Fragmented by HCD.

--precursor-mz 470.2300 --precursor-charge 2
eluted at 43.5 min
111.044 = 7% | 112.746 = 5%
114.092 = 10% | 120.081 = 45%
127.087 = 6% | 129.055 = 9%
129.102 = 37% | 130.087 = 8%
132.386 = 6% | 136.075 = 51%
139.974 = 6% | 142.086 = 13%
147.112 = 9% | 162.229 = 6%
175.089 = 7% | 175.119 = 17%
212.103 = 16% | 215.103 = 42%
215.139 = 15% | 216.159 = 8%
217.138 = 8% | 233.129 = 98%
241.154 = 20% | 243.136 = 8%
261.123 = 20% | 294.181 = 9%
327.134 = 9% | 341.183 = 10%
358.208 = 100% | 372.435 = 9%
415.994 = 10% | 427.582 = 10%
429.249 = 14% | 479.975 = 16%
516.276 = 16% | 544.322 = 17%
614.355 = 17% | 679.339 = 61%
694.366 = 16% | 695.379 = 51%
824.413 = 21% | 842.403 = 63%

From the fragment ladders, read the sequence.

The precursor has m/z 470.2300 and charge 2+, which gives a neutral mass of 938.445 Da.

y ladder as read from the C-terminus, with water plus a proton (19.018) as the base:
y1 147.112: +128.094 = K
y3 358.208: +211.096 = a gap consistent with N + P
y4 429.249: +71.041 = A
y5 516.276: +87.027 = S
y6 679.339: +163.063 = Y
y7 842.403: +163.064 = Y
Beyond the last y ion, up to the whole peptide (MH+): 97.05 = P

Sequence with mass gaps: PYYSA<211.096>K.

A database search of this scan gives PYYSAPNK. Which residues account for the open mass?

The gap of 211.096 is PN, calculated 211.096.
Total: 938.450 Da calculated, 938.445 Da from the precursor.

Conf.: strong
What each peak is:
129.102,y(1)-H2O
130.087,y(1)-NH3
136.075,immonium Y
147.112,y(1)
212.103,internal PN
233.129,a(2)
261.123,b(2)
327.134,internal YY
341.183,y(3)-NH3
358.208,y(3)
429.249,y(4)
516.276,y(5)
679.339,y(6)
842.403,y(7)